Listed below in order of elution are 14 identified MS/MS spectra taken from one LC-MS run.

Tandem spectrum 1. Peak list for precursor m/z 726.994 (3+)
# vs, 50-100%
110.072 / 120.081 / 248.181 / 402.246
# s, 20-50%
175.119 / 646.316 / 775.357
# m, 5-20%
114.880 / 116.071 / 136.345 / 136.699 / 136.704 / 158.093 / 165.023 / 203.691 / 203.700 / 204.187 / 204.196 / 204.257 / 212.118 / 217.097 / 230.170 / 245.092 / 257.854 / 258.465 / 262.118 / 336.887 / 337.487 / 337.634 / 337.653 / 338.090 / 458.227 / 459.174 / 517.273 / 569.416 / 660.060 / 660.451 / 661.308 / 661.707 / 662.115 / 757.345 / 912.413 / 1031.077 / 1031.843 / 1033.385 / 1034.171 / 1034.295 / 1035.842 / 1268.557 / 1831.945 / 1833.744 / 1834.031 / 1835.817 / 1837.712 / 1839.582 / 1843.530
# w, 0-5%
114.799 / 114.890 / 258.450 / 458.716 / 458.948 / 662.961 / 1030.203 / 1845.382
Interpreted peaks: 175.12 y1 +R, 402.25 y4 +AGV, 517.27 y5 +D, 646.32 y6 +E, 775.36 y7 +E, 912.41 y8 +H, 158.09 y1-NH3, 757.35 y7-H2O, 110.07 imm H, 120.08 imm F, 230.17 intact tag
Proposed peptides:
1) [+229.1629]-FNTESQGC[+57.0215]NHEEDAGVR (0.90)
Protein's organism: Mus musculus | Stretches of unproven order: F1-N9, A14-V16

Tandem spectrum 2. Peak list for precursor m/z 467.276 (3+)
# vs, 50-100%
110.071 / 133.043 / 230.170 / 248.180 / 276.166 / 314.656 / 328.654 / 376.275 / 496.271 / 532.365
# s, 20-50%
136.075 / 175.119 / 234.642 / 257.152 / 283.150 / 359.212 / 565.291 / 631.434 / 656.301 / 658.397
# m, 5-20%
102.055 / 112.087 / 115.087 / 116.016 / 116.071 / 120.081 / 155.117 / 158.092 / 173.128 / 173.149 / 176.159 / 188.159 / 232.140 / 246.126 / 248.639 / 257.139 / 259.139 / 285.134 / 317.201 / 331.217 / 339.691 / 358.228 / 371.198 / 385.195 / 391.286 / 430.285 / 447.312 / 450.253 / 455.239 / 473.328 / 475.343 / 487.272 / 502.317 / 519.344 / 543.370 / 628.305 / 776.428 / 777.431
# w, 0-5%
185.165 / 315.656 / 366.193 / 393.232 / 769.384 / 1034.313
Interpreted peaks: 376.28 y1 +K[+229.1629], 475.34 y2 +V, 532.37 y3 +G, 631.43 y4 +V, 359.21 b1 +[+229.1629]-E, 496.27 b2 +H, 248.64 b2++, 656.30 b3 +C[+57.0215], 328.65 b3++, 769.38 b4 +L, 385.20 b4++, 331.22 a1, 628.31 a3, 102.06 imm E, 110.07 imm H, 133.04 imm C(cam), 230.17 intact tag
Proposed peptides:
1) [+229.1629]-EHC[+57.0215]LVGVK[+229.1629] (0.99)
Protein's organism: Mus musculus | Stretches of unproven order: none

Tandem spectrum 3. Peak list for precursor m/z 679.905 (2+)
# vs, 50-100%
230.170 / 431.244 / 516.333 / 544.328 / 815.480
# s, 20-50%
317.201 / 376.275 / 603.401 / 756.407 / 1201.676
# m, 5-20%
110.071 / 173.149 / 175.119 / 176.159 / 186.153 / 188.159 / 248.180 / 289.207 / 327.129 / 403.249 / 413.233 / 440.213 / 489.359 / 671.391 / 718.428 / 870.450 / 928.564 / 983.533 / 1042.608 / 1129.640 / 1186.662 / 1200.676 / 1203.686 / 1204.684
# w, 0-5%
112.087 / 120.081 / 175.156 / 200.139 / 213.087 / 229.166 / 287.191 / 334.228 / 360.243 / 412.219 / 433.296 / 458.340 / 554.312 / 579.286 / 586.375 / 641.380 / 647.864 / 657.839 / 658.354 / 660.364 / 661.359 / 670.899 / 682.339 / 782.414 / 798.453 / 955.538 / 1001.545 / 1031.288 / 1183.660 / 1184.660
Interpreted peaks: 376.28 y1 +K[+229.1629], 489.36 y2 +L, 603.40 y3 +N, 718.43 y4 +D, 815.48 y5 +P, 928.56 y6 +L, 1042.61 y7 +N, 317.20 b1 +[+229.1629]-S, 431.24 b2 +N, 544.33 b3 +L, 641.38 b4 +P, 756.41 b5 +D, 870.45 b6 +N, 983.53 b7 +L, 586.38 y3-NH3, 798.45 y5-NH3, 413.23 b2-H2O, 289.21 a1, 403.25 a2, 516.33 a3, 955.54 a7, 670.90 precursor-H2O++, 671.39 precursor-NH3++, 213.09 PD internal, 327.13 PDN internal, 440.21 NLPD internal, 230.17 intact tag
Proposed peptides:
1) [+229.1629]-SNLPDNLK[+229.1629] (0.99)
Protein's organism: Mus musculus | Stretches of unproven order: none

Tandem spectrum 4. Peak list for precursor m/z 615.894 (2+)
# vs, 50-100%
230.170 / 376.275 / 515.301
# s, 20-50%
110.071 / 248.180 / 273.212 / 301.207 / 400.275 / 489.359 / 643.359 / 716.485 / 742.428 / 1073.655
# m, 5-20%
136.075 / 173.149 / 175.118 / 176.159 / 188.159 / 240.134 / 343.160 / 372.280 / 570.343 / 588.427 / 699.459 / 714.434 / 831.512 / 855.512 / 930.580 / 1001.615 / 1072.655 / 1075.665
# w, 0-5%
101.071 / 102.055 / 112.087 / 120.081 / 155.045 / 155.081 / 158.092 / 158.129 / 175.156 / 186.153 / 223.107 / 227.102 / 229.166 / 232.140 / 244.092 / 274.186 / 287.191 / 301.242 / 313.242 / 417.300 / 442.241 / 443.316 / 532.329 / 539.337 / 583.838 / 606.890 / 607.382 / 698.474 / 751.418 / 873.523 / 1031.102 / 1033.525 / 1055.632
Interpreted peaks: 376.28 y1 +K[+229.1629], 489.36 y2 +I, 588.43 y3 +V, 716.49 y4 +Q, 831.51 y5 +D, 930.58 y6 +V, 301.21 b1 +[+229.1629]-A, 400.28 b2 +V, 515.30 b3 +D, 643.36 b4 +Q, 742.43 b5 +V, 855.51 b6 +I, 698.47 y4-H2O, 699.46 y4-NH3, 273.21 a1, 372.28 a2, 714.43 a5, 606.89 precursor-H2O++, 607.38 precursor-NH3++, 244.09 DQ internal, 343.16 VDQ internal, 101.07 imm Q, 230.17 intact tag
Proposed peptides:
1) [+229.1629]-AVDQVIK[+229.1629] (0.99)
Protein's organism: Mus musculus | Stretches of unproven order: none

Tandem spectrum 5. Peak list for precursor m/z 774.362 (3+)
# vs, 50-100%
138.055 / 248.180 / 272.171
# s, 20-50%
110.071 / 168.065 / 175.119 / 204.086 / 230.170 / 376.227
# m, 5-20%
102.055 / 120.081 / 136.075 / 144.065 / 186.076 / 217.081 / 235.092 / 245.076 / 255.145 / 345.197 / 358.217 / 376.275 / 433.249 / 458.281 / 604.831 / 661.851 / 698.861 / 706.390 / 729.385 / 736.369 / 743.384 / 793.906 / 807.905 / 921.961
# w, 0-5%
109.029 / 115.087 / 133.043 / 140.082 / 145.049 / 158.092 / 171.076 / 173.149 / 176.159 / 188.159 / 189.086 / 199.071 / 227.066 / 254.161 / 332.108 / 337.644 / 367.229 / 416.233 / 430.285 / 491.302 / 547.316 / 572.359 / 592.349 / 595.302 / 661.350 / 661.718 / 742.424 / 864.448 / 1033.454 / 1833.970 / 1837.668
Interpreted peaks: 235.09 y2 +TD, 345.20 b1 +[+229.1629]-D, 458.28 b2 +I, 736.37 b4 +YD, 547.32 b5++ +K[+229.1629], 604.83 b6++ +D, 661.85 b7++ +N, 743.38 b8++ +Y, 807.91 b9++ +E, 864.45 b10++ +L, 921.96 b11++ +D, 217.08 y2-H2O, 332.11 y3-H2O, 430.29 a2, 102.06 imm E, 136.08 imm Y, 230.17 intact tag
Proposed peptides:
1) [+229.1629]-DIYDK[+229.1629]DNYELDEDTD (0.99)
Protein's organism: Mus musculus | Stretches of unproven order: Y3-D4, E12-D13, T14-D15

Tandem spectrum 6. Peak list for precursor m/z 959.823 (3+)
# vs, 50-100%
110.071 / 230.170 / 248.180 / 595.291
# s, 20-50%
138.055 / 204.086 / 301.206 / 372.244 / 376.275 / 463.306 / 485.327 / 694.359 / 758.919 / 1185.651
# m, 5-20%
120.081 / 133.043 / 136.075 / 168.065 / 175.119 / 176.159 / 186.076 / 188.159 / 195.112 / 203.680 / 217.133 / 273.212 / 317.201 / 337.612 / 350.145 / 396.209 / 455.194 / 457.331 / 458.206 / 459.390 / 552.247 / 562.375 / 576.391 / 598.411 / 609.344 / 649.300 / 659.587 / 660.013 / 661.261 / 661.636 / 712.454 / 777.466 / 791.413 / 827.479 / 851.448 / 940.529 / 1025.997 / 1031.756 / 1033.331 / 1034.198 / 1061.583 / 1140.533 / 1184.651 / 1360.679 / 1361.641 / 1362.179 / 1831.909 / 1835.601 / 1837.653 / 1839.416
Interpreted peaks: 376.28 y1 +K[+229.1629], 562.38 y3 +SV, 851.45 y5 +C[+57.0215]E, 1061.58 y7 +PI, 609.34 y8++ +R, 758.92 y11++ +GLE, 1026.00 y15++, 1140.53 y17++ +ND, 301.21 b1 +[+229.1629]-A, 372.24 b2 +A, 485.33 b3 +L, 598.41 b4 +L, 712.45 b5 +N, 827.48 b6 +D, 1361.64 b10, 273.21 a1, 457.33 a3, 133.04 imm C(cam), 230.17 intact tag
Proposed peptides:
1) [+229.1629]-AALLNDC[+57.0215]VC[+57.0215]DGLERPIC[+57.0215]ESVK[+229.1629] (0.98)
Protein's organism: Mus musculus | Stretches of unproven order: C7-D10, G11-E13, P15-I16, C17-E18, S19-V20

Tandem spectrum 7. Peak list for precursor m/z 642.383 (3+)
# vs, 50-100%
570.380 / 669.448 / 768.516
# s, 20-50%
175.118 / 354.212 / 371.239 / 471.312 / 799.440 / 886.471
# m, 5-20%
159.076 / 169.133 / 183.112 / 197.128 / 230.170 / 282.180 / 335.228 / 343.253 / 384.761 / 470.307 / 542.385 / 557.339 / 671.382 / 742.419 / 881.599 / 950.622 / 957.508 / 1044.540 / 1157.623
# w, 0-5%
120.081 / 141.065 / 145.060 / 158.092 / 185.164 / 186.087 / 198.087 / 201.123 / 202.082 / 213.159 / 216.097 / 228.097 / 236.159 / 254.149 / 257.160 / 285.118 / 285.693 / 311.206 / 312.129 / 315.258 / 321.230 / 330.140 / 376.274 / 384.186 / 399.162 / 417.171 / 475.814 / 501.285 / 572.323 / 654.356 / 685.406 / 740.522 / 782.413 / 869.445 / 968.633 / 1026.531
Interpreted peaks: 175.12 y1 +R, 371.24 y3 +PV, 470.31 y4 +V, 557.34 y5 +S, 671.38 y6 +N, 742.42 y7 +A, 799.44 y8 +G, 886.47 y9 +S, 957.51 y10 +A, 1044.54 y11 +S, 1157.62 y12 +L, 343.25 b1 +[+229.1629]-I, 471.31 b2 +Q, 570.38 b3 +V, 669.45 b4 +V, 768.52 b5 +V, 881.60 b6 +L, 968.63 b7 +S, 158.09 y1-NH3, 257.16 y2-NH3, 354.21 y3-NH3, 654.36 y6-NH3, 782.41 y8-NH3, 869.45 y9-NH3, 1026.53 y11-H2O, 950.62 b7-H2O, 315.26 a1, 542.39 a3, 740.52 a5, 141.07 SA-H2O internal, 145.06 SG internal, 159.08 SA internal, 169.13 VP-CO internal, 183.11 LS-H2O internal, 185.16 VL-CO internal, 186.09 AN internal, 197.13 VP internal, 198.09 ASG-H2O internal, 201.12 LS internal, 202.08 NS internal, 213.16 VL internal, 216.10 ASG internal, 330.14 SGAN internal, 230.17 intact tag
Proposed peptides:
1) [+229.1629]-IQVVVLSASGANSVPVR (0.99)
Protein's organism: Mus musculus | Stretches of unproven order: P15-V16

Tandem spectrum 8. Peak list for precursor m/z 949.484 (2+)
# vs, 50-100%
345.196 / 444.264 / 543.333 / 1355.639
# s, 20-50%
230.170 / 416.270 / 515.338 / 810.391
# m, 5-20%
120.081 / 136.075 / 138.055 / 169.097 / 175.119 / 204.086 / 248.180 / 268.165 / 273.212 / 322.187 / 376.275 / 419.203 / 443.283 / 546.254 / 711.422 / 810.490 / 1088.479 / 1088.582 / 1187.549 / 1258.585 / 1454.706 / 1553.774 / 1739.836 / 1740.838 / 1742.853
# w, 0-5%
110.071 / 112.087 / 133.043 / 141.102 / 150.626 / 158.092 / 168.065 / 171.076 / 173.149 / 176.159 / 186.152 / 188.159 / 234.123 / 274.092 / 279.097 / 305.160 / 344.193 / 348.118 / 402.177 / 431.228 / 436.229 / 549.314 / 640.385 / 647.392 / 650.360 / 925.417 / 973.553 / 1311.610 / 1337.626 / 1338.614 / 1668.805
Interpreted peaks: 175.12 y1 +R, 322.19 y2 +F, 436.23 y3 +N, 549.31 y4 +L, 650.36 y5 +T, 810.39 y6 +C[+57.0215], 925.42 y7 +D, 1088.48 y8 +Y, 1187.55 y9 +V, 1258.59 y10 +A, 1355.64 y11 +P, 1454.71 y12 +V, 1553.77 y13 +V, 345.20 b1 +[+229.1629]-D, 444.26 b2 +V, 543.33 b3 +V, 640.39 b4 +P, 711.42 b5 +A, 810.49 b6 +V, 973.55 b7 +Y, 1088.58 b8 +D, 158.09 y1-NH3, 305.16 y2-NH3, 419.20 y3-NH3, 1337.63 y11-H2O, 1338.61 y11-NH3, 416.27 a2, 515.34 a3, 141.10 PA-CO internal, 169.10 PA internal, 268.17 VPA internal, 279.10 YD internal, 431.23 PAVY internal, 546.25 PAVYD internal, 112.09 imm R-NH3, 120.08 imm F, 133.04 imm C(cam), 136.08 imm Y, 230.17 intact tag
Proposed peptides:
1) [+229.1629]-DVVPAVYDC[+57.0215]TLNFR (0.99)
Protein's organism: Mus musculus | Stretches of unproven order: none

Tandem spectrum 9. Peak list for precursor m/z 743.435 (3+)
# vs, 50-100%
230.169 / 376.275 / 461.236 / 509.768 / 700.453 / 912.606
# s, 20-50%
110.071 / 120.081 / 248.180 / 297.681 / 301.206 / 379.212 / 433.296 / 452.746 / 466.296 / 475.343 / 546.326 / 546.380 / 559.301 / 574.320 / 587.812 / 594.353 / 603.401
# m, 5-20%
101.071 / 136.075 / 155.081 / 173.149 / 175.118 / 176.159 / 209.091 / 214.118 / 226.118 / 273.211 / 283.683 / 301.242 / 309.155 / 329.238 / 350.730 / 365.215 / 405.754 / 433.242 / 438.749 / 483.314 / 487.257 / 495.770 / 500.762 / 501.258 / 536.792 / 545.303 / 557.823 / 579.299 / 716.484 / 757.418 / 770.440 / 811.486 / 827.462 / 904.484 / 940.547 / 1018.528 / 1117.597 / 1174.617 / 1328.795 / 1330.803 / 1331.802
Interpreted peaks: 376.28 y1 +K[+229.1629], 475.34 y2 +V, 546.38 y3 +A, 603.40 y4 +G, 700.45 y5 +P, 350.73 y5++, 329.24 b1 +[+229.1629]-V, 466.30 b2 +H, 594.35 b3 +Q, 297.68 b3++, 757.42 b4 +Y, 379.21 b4++, 904.48 b5 +F, 452.75 b5++, 1018.53 b6 +N, 509.77 b6++, 1117.60 b7 +V, 559.30 b7++, 1174.62 b8 +G, 587.81 b8++, 811.49 y6-NH3, 500.76 b6-H2O++, 501.26 b6-NH3++, 579.30 b8-NH3++, 301.24 a1, 155.08 PG internal, 214.12 NV internal, 226.12 QP internal, 101.07 imm Q, 110.07 imm H, 120.08 imm F, 136.08 imm Y, 230.17 intact tag
Proposed peptides:
1) [+229.1629]-VHQYFNVGLIQPGAVK[+229.1629] (0.99)
Protein's organism: Bos taurus | Stretches of unproven order: L9-Q11

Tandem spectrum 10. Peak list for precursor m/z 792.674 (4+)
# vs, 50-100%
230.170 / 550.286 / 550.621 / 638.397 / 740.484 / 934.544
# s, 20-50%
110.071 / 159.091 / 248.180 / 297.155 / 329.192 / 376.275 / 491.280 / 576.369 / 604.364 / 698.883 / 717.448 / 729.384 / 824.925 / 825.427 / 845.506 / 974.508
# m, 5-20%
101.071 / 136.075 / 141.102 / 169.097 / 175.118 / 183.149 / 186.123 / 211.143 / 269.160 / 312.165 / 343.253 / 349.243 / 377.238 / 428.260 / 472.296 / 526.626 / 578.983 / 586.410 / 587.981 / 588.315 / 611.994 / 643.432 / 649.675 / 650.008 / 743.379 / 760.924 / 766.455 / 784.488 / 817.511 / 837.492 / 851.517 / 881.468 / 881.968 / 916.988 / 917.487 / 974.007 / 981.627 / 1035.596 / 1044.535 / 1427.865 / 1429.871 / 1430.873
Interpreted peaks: 175.12 y1 +R, 329.19 y3 +PG, 428.26 y4 +V, 638.40 y6 +PL, 766.46 y7 +Q, 837.49 y8 +A, 934.54 y9 +P, 1035.60 y10 +T, 343.25 b1 +[+229.1629]-L, 472.30 b2 +E, 698.88 b10++, 824.93 b12++ +HD, 550.29 b12+++, 881.47 b13++ +L, 587.98 b13+++, 916.99 b14++ +A, 974.01 b15++ +N, 649.68 b15+++, 312.17 y3-NH3, 297.16 PAQ internal, 101.07 imm Q, 110.07 imm H, 159.09 imm W, 230.17 intact tag, 550.62 b12+++ isotope, 588.32 b13+++ isotope, 650.01 b15+++ isotope, 825.43 b12++ isotope, 881.97 b13++ isotope, 917.49 b14++ isotope, 974.51 b15++ isotope
Proposed peptides:
1) [+229.1629]-LEQEVSRPIDHDLANWTPAQPLVPGR (0.99)
Protein's organism: Mus musculus | Stretches of unproven order: Q3-D10, H11-D12, P21-L22, P24-G25
Looks chimeric with: [+229.1629]-FNIIQPGPIK[+229.1629] (2+), giving 376.28 y1, 491.28 b2, 586.41 y3, 604.36 b3, 643.43 y4, 717.45 b4, 740.48 y5, 845.51 b5, 981.63 y7

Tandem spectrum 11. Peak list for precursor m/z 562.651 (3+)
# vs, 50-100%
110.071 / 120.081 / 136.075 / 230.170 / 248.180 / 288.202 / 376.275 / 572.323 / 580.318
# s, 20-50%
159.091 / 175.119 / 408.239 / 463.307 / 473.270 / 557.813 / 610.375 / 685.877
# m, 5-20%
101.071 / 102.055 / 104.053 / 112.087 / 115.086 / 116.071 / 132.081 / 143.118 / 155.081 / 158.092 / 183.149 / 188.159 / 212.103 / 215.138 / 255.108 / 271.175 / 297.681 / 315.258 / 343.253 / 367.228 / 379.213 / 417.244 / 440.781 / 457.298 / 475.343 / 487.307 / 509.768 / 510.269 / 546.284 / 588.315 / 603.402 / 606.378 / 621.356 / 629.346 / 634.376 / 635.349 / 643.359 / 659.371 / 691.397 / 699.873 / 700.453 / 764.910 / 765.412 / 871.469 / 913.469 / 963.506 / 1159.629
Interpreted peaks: 175.12 y1 +R, 288.20 y2 +L, 417.24 y3 +E, 546.28 y4 +E, 659.37 y5 +L, 408.24 y6++ +R, 557.81 y9++ +ALD, 343.25 b1 +[+229.1629]-L, 457.30 b2 +N, 572.32 b3 +D, 643.36 b4 +A, 871.47 b6 +LD, 635.35 b9++ +RLE, 699.87 b10++ +E, 158.09 y1-NH3, 271.18 y2-NH3, 913.47 y7-NH3, 315.26 a1, 102.06 imm E, 112.09 imm R-NH3, 230.17 intact tag
Proposed peptides:
1) [+229.1629]-LNDALDRLEELR (0.99)
Protein's organism: Mus musculus | Stretches of unproven order: L5-D6

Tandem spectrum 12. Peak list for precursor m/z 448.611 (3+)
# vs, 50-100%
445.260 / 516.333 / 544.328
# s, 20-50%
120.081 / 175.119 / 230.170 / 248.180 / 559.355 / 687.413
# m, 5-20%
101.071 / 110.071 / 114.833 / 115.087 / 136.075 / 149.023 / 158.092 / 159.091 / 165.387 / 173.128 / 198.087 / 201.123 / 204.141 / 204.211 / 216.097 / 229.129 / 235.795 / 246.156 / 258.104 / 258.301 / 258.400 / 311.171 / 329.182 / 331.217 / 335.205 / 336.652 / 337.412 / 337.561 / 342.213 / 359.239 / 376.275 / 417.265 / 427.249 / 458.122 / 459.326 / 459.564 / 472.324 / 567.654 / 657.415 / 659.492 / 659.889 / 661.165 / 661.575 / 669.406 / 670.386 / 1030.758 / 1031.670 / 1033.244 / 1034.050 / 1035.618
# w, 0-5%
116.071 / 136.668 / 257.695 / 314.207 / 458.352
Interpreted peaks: 175.12 y1 +R, 246.16 y2 +A, 359.24 y3 +L, 472.32 y4 +L, 559.36 y5 +S, 687.41 y6 +Q, 331.22 b1 +[+229.1629]-T, 445.26 b2 +N, 544.33 b3 +V, 657.42 b4 +I, 158.09 y1-NH3, 229.13 y2-NH3, 342.21 y3-NH3, 669.41 y6-H2O, 670.39 y6-NH3, 335.21 y6-H2O++, 427.25 b2-H2O, 417.27 a2, 516.33 a3, 173.13 SL-CO internal, 198.09 QS-H2O internal, 201.12 SL internal, 216.10 QS internal, 311.17 IQS-H2O internal, 314.21 SLL internal, 329.18 IQS internal, 101.07 imm Q, 230.17 intact tag
Proposed peptides:
1) [+229.1629]-TNVIQSLLAR (0.99)
Protein's organism: Mus musculus | Stretches of unproven order: none

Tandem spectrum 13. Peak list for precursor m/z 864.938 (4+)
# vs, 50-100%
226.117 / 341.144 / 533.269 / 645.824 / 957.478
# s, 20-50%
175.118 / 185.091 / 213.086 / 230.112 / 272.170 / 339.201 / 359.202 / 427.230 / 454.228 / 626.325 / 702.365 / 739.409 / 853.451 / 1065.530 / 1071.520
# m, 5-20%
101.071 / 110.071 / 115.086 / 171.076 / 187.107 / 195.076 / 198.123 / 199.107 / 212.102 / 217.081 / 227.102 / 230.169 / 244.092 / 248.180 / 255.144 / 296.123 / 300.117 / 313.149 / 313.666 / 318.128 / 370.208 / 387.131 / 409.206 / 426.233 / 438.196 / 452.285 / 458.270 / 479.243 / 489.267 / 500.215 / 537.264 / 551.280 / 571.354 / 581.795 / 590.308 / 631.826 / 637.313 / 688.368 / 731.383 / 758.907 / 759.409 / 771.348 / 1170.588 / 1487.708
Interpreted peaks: 175.12 y1 +R, 272.17 y2 +P, 359.20 y3 +S, 458.27 y4 +V, 571.35 y5 +L, 731.38 y6 +C[+57.0215], 957.48 y8 +PE, 479.24 y8++, 1071.52 y9 +N, 1170.59 y10 +V, 1487.71 y13 +TTD, 489.27 b2 +[+229.1629]-MQ, 626.33 b3 +H, 313.67 b3++, 739.41 b4 +L, 370.21 b4++, 853.45 b5 +N, 427.23 b5++, 1065.53 b7 +PD, 533.27 b7++, 581.80 b8++ +P, 645.82 b9++ +Q, 702.37 b10++ +L, 758.91 b11++ +I, 255.14 y2-NH3, 637.31 b9-NH3++, 185.09 SP internal, 187.11 VS internal, 198.12 PQ-CO internal, 199.11 PE-CO internal, 212.10 NP internal, 213.09 PD internal, 217.08 TD internal, 226.12 PQ internal, 227.10 PE internal, 244.09 DQ internal, 300.12 TTD-H2O internal, 318.13 TTD internal, 339.20 PQL internal, 341.14 DPQ internal, 387.13 PEC[+57.0215] internal, 438.20 PDPQ internal, 452.29 PQLI internal, 454.23 DPQL internal, 500.22 PEC[+57.0215]L internal, 551.28 PDPQL internal, 101.07 imm Q, 110.07 imm H, 230.17 intact tag, 759.41 b11++ isotope
Proposed peptides:
1) [+229.1629]-MQHLNPDPQLIPDQITTDVNPEC[+57.0215]LVSPR (0.99)
Protein's organism: Mus musculus | Stretches of unproven order: M1-Q2, P6-D7, P12-I15, T16-D18, P21-E22

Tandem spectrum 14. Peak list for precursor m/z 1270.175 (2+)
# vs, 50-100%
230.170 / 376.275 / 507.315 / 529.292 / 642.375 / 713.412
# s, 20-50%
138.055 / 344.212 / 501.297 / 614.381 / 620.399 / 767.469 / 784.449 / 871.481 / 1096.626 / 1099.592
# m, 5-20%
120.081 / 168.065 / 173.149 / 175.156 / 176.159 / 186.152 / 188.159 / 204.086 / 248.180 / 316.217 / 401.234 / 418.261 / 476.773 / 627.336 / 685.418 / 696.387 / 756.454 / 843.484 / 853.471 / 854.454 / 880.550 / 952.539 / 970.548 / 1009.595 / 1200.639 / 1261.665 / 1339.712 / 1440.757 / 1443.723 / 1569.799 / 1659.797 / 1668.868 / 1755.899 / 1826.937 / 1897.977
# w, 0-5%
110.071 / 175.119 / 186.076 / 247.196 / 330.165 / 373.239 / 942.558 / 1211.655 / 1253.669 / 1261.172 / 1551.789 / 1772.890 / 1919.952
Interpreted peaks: 376.28 y1 +K[+229.1629], 507.32 y2 +M, 620.40 y3 +L, 767.47 y4 +F, 880.55 y5 +L, 1009.60 y6 +E, 1096.63 y7 +S, 1211.66 y8 +D, 1339.71 y10 +AG, 1440.76 y11 +T, 1569.80 y12 +E, 1668.87 y13 +V, 1755.90 y14 +S, 1826.94 y15 +A, 1897.98 y16 +A, 344.21 b1 +[+229.1629]-N, 401.23 b2 +G, 529.29 b3 +Q, 642.38 b4 +L, 713.41 b5 +A, 784.45 b6 +A, 871.48 b7 +S, 970.55 b8 +V, 1099.59 b9 +E, 1200.64 b10 +T, 1443.72 b13 +AGD, 1659.80 b15 +SE, 1772.89 b16 +L, 1919.95 b17 +F, 1551.79 y12-H2O, 696.39 b5-NH3, 853.47 b7-H2O, 854.45 b7-NH3, 952.54 b8-H2O, 1253.67 b11-H2O, 316.22 a1, 373.24 a2, 501.30 a3, 614.38 a4, 685.42 a5, 756.45 a6, 843.48 a7, 942.56 a8, 1261.17 precursor-H2O++, 1261.67 precursor-NH3++, 330.17 VET internal, 120.08 imm F, 230.17 intact tag
Proposed peptides:
1) [+229.1629]-NGQLAASVETAGDSELFLMK[+229.1629] (0.99)
Protein's organism: Mus musculus | Stretches of unproven order: A11-G12

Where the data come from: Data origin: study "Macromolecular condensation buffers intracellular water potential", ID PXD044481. Origin (species): Mus musculus. Recorded for this sample: material: primary lung fibroblasts; tmt channels: control, hypoosmotic, hyperosmotic, low temperature, high temperature (duplicates) mixed in one run. Digestion of the proteins employed trypsin. Instrument and fragmentation method: Q Exactive, HCD.